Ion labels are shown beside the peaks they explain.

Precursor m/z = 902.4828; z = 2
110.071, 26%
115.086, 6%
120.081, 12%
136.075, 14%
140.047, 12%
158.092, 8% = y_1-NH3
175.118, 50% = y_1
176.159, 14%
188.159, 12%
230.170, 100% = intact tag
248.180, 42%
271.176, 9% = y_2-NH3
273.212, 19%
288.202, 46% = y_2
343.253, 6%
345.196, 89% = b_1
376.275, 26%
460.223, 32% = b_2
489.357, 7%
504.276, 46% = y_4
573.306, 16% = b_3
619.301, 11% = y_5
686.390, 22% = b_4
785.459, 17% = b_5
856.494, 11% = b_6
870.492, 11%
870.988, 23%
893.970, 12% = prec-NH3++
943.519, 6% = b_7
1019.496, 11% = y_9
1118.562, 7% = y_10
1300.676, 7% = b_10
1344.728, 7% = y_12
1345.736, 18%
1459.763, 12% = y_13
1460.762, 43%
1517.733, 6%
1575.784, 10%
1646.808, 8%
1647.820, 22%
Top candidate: (tmt)-N(deam)DLLVASLEDSEIR
Estimated confidence: high, 99%
Modified residues: a TMT 6/10/11-plex tag on the N-terminus and deamidation on N1
Elemental formula: C74[13C]4H131N18[15N]O29
Mass error: +2.5 ppm
Matched intensity: 61%
Bond coverage: 11 of 13
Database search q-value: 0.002
Protein match: FAS1 domain-containing protein (NEMVEDRAFT_v1g957, A7SGF8)
Position in protein: 97-110
Organism: Nematostella vectensis
Measured neutral mass: 1802.951 Da
Order not fixed by the main ion series: L8-E9, S11-E12

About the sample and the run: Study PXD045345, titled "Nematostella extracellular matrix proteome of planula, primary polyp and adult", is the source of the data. This sample is of Nematostella vectensis origin. Sample details: material: decellularized mesoglea (extracellular matrix). The sample was digested using trypsin. Spectrometer: Q Exactive.